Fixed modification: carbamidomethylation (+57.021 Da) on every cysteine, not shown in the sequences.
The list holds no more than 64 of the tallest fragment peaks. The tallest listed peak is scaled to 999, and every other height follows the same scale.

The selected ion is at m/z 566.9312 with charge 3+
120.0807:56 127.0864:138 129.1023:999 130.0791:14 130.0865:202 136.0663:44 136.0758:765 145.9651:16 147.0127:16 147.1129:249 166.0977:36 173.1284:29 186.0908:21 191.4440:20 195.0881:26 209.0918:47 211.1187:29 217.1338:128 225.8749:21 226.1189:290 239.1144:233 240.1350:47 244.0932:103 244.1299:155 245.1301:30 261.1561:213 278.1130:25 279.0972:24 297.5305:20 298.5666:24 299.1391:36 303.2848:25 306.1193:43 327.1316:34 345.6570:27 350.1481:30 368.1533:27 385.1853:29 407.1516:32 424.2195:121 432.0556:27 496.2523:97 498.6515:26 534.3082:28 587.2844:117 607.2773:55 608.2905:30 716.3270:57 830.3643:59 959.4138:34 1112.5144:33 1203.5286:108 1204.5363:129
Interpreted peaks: 147.11 y1 +K | 261.16 y2 +N | 424.22 y3 +Y | 587.28 y4 +Y | 716.33 y5 +E | 830.36 y6 +N | 959.41 y7 +E | 1203.53 y9 +PF | 239.11 b2 +HT | 368.15 b3 +E | 496.25 b4 +K | 129.10 y1-H2O | 130.09 y1-NH3 | 244.13 y2-NH3 | 350.15 b3-H2O | 211.12 a2 | 217.13 internal-PF-CO | 244.09 internal-EN | 245.13 internal-PF | 278.11 internal-YN | 299.14 internal-YY-CO | 327.13 internal-YY | 120.08 immonium F | 136.08 immonium Y | 1204.54 y9 iso1
What it could be:
* HTEKPFENEYYNK | 0.99
Molecular formula: C77H107N19O25; Calculated mass: 1697.7686 Da; Mass error: +1.9 ppm; Bond coverage: 10 of 12; Taxon: Helicobacter pylori; Neutral mass: 1697.772 Da

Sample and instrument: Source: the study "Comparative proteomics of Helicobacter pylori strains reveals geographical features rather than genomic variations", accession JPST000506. Recorded for this sample: organism: Helicobacter pylori. Cleaved with trypsin.